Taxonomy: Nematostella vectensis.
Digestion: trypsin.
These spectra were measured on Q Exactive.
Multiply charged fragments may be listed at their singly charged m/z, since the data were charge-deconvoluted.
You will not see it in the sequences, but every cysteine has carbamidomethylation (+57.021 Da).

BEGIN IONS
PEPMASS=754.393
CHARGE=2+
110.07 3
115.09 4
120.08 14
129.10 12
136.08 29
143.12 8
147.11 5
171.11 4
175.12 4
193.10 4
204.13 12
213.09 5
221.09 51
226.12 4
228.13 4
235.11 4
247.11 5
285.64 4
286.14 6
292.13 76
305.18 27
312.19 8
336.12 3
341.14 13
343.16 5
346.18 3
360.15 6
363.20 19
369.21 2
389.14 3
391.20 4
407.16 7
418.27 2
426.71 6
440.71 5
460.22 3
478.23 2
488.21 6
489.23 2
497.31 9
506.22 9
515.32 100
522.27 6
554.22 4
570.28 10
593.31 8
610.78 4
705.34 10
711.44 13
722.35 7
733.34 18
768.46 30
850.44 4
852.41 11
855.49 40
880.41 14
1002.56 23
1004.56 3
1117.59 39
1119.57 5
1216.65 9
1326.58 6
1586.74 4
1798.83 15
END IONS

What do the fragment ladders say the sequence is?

The precursor is at m/z 754.393, its charge is 2+, and its neutral mass is 1506.771 Da.

y series, C-terminal residue first, counted from water plus a proton (19.018):
y1 147.11: +128.09 = K
y2 204.13: +57.02 = G
y3 305.18: +101.05 = T
y4 418.27: +113.09 = L/I
y5 515.32: +97.05 = P
y7 711.44: +196.12 = perhaps P + V (order unknown)
y8 768.46: +57.02 = G
y9 855.49: +87.03 = S
y10 1002.56: +147.07 = F
y11 1117.59: +115.03 = D
y12 1216.65: +99.06 = V
The whole peptide (MH+) lies 291.13 above the last y ion, matching perhaps Q + Y (order unknown)

b ladder, read from the N-terminal end, beginning with a proton (1.007):
b2 221.09: +220.08 = perhaps G + Y (order unknown)
b3 292.13: +71.04 = A
b4 391.20: +99.07 = V
b5 506.22: +115.02 = D

Reading, N- to C-terminus: <gap 220.08>AVDFSG<gap 196.12>PLTGK (unresolved stretches are given as masses). Read L as L or I.

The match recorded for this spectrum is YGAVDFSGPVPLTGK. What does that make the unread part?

YG weighs 220.085, for the gap of 220.08.
PV weighs 196.121, for the gap of 196.12.
Its calculated mass is 1506.772 Da, and the precursor gives 1506.771.

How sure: 0.99
Annotation:
120.08,F immonium
129.10,y1-H2O
136.08,Y immonium
143.12,int(AV-CO)
147.11,y1
171.11,int(AV)
193.10,a2
204.13,y2
221.09,b2
228.13,int(GAV)
235.11,int(FS)
286.14,int(AVD)
292.13,b3
305.18,y3
343.16,int(GAVD)
363.20,a4
369.21,int(PLTG)
391.20,b4
407.16,int(DFSG)
418.27,y4
478.23,a5
488.21,b5-H2O
497.31,y5-H2O
506.22,b5
515.32,y5
711.44,y7
768.46,y8
855.49,y9
1002.56,y10
1117.59,y11
1216.65,y12